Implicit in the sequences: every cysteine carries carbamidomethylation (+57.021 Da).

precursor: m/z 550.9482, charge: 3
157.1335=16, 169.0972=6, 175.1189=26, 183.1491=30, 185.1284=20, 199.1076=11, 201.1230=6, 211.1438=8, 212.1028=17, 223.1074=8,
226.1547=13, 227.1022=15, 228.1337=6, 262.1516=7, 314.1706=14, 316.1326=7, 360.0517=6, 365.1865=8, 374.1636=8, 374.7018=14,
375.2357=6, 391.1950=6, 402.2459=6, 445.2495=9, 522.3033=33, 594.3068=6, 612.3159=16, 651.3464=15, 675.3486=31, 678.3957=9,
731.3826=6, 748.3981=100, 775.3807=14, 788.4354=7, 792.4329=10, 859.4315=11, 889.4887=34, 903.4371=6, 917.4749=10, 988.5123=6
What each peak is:
748.3981  y6
522.3033  y4
175.1189  y1
612.3159  b6
651.3464  y5
227.1022  internal PE
374.7018  y6^2
775.3807  b7
226.1547  internal PK
199.1076  internal PE-28
859.4315  y7-17
262.1516  y2
316.1326  internal PMS
594.3068  b6-18
169.0972  b2
201.1230  internal LS
375.2357  y3
903.4371  b8
Possible peptides:
1) APKPMSYQPEFLSR (very strong, 99%)
Modified residues: none
Elemental formula: C75H115N19O21S
Error: -0.5 ppm
Intensity explained: 53%
Backbone bonds with an ion: 9 of 13
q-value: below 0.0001
Source protein: ATPase (SPO2113, Q5LRL2)
Residues: 219-232
Organism: Ruegeria pomeroyi
Observed mass: 1649.823 Da

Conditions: The study's record names Alteromonas macleodii and Ruegeria pomeroyi DSS-3. The sample: strain: DSS-3; material: cells; medium: glucose + acetate. The peptides result from digestion with trypsin. Data were collected on Orbitrap Fusion.